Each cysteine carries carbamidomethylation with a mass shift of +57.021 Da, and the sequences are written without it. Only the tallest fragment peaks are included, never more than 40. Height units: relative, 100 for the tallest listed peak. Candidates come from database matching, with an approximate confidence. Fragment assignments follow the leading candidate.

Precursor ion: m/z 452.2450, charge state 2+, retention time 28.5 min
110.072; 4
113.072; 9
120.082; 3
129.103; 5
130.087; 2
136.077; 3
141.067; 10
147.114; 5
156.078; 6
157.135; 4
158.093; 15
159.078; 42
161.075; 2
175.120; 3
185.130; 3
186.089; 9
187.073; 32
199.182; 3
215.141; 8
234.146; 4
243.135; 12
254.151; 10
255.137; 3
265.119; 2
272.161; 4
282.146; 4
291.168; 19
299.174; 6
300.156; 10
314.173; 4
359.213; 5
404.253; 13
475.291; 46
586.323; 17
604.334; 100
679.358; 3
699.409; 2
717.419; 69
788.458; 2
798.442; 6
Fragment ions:
| m/z | ion |
|---|---|
| 604.334 | y6 |
| 717.419 | y7 |
| 475.291 | y5 |
| 159.078 | a2 |
| 187.073 | b2 |
| 291.168 | y3 |
| 586.323 | y6-H2O |
| 404.253 | y4 |
| 243.135 | int(IE) |
| 300.156 | b3 |
| 215.141 | int(IE-CO) |
| 129.103 | y1-H2O |
| 359.213 | y7^2 |
| 147.114 | y1 |
| 272.161 | a3 |
| 234.146 | y2 |
| 314.173 | int(AIE) |
| 282.146 | b3-H2O |
| 157.135 | int(AI-CO) |
| 185.130 | int(AI) |
| 788.458 | y8 |
| 130.087 | y1-NH3 |
| 699.409 | y7-H2O |
Peptide: N[Deamidated]AIEALGSK - secure, 99%
PTMs: deamidation on N1; Chemical formula: C38H66N10O15; Precursor error: +5.0 ppm; Cleavages seen: 8 of 8; Source protein: Protein FAM3B (FAM3B, P58499); Position in protein: 169-177; Protein's organism: Homo sapiens; Precursor neutral mass: 902.475 Da

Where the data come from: Sample origin: Homo sapiens. The proteins underwent trypsin digestion. Fragmented by HCD.